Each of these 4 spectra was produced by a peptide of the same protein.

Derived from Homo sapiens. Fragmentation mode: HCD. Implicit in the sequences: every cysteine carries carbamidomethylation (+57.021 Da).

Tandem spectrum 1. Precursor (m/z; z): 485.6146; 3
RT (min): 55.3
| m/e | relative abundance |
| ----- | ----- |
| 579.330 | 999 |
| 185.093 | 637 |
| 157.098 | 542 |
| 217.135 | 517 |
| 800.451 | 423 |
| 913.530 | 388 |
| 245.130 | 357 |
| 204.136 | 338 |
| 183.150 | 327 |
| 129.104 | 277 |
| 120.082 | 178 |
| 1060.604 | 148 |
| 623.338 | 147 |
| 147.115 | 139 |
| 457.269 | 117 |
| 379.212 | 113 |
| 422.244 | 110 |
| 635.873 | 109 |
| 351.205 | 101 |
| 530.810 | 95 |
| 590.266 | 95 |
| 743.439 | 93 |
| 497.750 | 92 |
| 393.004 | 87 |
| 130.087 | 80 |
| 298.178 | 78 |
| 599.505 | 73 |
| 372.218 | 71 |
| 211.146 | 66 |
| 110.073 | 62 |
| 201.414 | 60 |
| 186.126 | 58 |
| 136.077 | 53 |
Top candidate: SPIPFLGHAIAFGK (confidence 0.99)
Fragment assignments: H immonium = 110.073 | F immonium = 120.082 | y1-H2O = 129.104 | y1-NH3 = 130.087 | y1 = 147.115 | a2 = 157.098 | internal PI-CO = 183.150 | b2 = 185.093 | y2-H2O = 186.126 | y2 = 204.136 | internal PI = 211.146 | internal PF-CO = 217.135 | internal PF = 245.130 | b3 = 298.178 | y3 = 351.205 | y7++ = 372.218 | internal LGHA = 379.212 | y4 = 422.244 | y9++ = 457.269 | y10++ = 530.810 | y11++ = 579.330 | internal PFLGHA = 623.338 | y12++ = 635.873 | y7 = 743.439 | y8 = 800.451 | y9 = 913.530 | y10 = 1060.604

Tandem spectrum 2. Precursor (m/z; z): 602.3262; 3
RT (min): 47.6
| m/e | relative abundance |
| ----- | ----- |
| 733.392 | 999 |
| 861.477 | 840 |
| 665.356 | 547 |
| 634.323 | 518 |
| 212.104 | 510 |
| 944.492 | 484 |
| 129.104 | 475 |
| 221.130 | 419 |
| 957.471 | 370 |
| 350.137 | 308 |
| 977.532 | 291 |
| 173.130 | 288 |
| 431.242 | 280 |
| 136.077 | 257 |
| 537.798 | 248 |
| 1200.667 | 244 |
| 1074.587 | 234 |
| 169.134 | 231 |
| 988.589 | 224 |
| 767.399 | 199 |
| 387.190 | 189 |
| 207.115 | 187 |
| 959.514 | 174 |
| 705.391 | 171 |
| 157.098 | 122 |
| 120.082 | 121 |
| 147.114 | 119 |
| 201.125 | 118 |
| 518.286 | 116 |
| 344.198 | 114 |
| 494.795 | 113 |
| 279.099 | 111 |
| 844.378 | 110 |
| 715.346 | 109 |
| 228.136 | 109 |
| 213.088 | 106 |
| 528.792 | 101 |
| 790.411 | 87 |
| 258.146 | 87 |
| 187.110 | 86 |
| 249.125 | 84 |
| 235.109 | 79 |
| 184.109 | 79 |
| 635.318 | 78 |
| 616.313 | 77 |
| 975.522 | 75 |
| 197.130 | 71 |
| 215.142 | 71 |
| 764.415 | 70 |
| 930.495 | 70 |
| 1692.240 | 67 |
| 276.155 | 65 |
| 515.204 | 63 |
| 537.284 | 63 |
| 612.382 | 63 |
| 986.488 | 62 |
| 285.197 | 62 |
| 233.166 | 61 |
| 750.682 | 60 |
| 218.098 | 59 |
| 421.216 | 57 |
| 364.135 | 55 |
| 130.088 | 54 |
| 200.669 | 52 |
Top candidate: KGVAYDVPNPVFLEQ(deam)K (confidence 0.99)
Fragment assignments: F immonium = 120.082 | y1-H2O = 129.104 | y1-NH3 = 130.088 | Y immonium = 136.077 | y1 = 147.114 | internal GV = 157.098 | internal VP-CO = 169.134 | internal PN-CO = 184.109 | internal VP = 197.130 | internal AY-CO = 207.115 | internal PN = 212.104 | internal GVA = 228.136 | internal AY = 235.109 | y2-H2O = 258.146 | y2 = 276.155 | internal YD = 279.099 | b3 = 285.197 | internal PVF = 344.198 | internal AYD = 350.137 | y3-H2O = 387.190 | y7++ = 431.242 | y4 = 518.286 | b6-H2O = 616.313 | b6 = 634.323 | y5 = 665.356 | b7 = 733.392 | y6 = 764.415 | y7 = 861.477 | b9 = 944.492 | y8 = 975.522

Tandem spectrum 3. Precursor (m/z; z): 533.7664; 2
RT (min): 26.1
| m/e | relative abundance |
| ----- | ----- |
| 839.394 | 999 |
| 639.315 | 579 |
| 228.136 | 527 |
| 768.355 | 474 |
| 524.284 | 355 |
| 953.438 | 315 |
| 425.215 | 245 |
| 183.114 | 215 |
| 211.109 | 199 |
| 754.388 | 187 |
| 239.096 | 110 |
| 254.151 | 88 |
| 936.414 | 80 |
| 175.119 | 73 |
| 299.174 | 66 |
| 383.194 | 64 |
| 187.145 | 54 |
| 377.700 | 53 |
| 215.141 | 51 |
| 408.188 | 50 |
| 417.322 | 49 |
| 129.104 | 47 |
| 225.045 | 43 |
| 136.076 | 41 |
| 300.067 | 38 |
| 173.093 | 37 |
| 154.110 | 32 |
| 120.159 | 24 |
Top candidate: LNAEDVYSR (confidence 0.99)
Fragment assignments: Y immonium = 136.076 | y1 = 175.119 | b2-NH3 = 211.109 | b2 = 228.136 | b3 = 299.174 | y3-NH3 = 408.188 | y3 = 425.215 | y4 = 524.284 | y5 = 639.315 | y6 = 768.355 | y7 = 839.394 | y8-NH3 = 936.414 | y8 = 953.438

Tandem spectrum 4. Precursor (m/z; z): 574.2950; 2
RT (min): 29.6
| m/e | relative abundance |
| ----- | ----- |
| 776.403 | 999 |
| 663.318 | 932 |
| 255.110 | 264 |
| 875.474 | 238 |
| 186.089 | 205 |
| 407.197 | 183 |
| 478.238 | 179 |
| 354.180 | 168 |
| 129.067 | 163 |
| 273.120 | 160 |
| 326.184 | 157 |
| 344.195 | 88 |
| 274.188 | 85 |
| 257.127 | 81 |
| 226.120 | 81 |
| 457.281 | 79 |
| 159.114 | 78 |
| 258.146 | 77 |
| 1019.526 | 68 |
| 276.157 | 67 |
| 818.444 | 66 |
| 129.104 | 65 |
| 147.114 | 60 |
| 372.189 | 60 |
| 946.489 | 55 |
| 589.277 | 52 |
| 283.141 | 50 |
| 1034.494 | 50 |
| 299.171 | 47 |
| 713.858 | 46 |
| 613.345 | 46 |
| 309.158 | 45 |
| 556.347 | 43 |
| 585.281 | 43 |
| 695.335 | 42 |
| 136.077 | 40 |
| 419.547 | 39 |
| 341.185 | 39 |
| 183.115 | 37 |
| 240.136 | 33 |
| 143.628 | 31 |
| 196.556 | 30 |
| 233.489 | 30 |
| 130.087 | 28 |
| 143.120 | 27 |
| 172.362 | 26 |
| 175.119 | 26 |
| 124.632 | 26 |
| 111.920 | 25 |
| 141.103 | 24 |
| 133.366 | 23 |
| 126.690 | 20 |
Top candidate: AGGSVLGQAMEK (confidence 0.99)
Fragment assignments: b2 = 129.067 | y1-H2O = 129.104 | y1-NH3 = 130.087 | y1 = 147.114 | b3 = 186.089 | b4-H2O = 255.110 | internal GQA = 257.127 | y2-H2O = 258.146 | b4 = 273.120 | y2 = 276.157 | internal LGQ = 299.171 | a5 = 344.195 | b5-H2O = 354.180 | b5 = 372.189 | y3 = 407.197 | y4 = 478.238 | y5-NH3 = 589.277 | y6 = 663.318 | y7 = 776.403 | y8 = 875.474 | y10 = 1019.526

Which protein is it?
Lanosterol 14-alpha demethylase (CYP51A1, Q16850).

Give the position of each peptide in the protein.
AGGSVLGQAMEK (15-26), SPIPFLGHAIAFGK (72-85), LNAEDVYSR (131-139), KGVAYDVPNPVFLEQK (147-162).

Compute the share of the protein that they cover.
51 of the 509 residues, or 10%.